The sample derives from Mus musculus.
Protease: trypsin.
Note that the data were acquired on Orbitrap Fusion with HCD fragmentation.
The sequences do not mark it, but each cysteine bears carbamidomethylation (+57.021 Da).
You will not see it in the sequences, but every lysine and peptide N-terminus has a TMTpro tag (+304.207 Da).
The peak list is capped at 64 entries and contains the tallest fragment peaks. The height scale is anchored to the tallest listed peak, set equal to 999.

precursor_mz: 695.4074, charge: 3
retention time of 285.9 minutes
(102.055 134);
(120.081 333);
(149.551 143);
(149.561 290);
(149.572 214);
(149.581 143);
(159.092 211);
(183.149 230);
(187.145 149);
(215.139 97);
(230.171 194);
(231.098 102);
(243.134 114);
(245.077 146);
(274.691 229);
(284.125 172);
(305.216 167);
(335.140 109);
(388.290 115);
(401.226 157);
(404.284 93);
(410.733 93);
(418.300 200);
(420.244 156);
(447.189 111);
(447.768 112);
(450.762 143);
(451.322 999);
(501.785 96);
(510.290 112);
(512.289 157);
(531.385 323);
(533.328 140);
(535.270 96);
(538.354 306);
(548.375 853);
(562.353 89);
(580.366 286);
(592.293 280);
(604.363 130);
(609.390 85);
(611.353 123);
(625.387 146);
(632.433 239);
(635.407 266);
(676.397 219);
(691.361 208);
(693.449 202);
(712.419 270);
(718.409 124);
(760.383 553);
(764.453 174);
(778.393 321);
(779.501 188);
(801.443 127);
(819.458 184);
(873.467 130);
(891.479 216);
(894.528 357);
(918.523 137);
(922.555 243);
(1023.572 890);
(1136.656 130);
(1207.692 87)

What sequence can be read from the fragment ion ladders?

Precursor at m/z 695.4074 and 3+, hence neutral mass 2083.200 Da.

From a start of water plus a proton (19.018), the y ions read from the C-terminal end:
y1 451.322: +432.304 = K(+304.21)
y2 548.375: +97.053 = P
y3 635.407: +87.032 = S
y4 764.453: +129.046 = E
Taking the last y ion from MH+ leaves 1319.75 = a gap of unknown composition

b series, read from the N-terminus, beginning at a proton (1.007):
b1 418.300: +417.293 = L/I with the terminal +304.21
b2 531.385: +113.085 = L/I
b3 632.433: +101.048 = T
b4 779.501: +147.068 = F
b5 894.528: +115.027 = D
b6 1023.572: +129.044 = perhaps E
b7 1136.656: +113.084 = L/I
b8 1207.692: +71.036 = A

Given the precursor mass, the b ion at 1207.692 and the y ion at 764.453 break bonds that are 113.07 apart: L/I

What the steps support is LLTFD<gap 129.044>LALESPK; they leave the rest open. Mass does not tell L from I, so L stands for either.

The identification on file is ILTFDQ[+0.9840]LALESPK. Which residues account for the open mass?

Gap 129.044 -> Q[+0.9840] (129.043)
The peptide's calculated mass is 2083.206 Da.

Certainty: 0.99
Fragment annotation:
* 102.06 = immonium E
* 120.08 = immonium F
* 274.69 = y2++
* 305.22 = tag ion
* 418.30 = b1+
* 451.32 = y1+
* 531.39 = b2+
* 548.38 = y2+
* 632.43 = b3+
* 635.41 = y3+
* 764.45 = y4+
* 779.50 = b4+
* 894.53 = b5+
* 1023.57 = b6+
* 1136.66 = b7+
* 1207.69 = b8+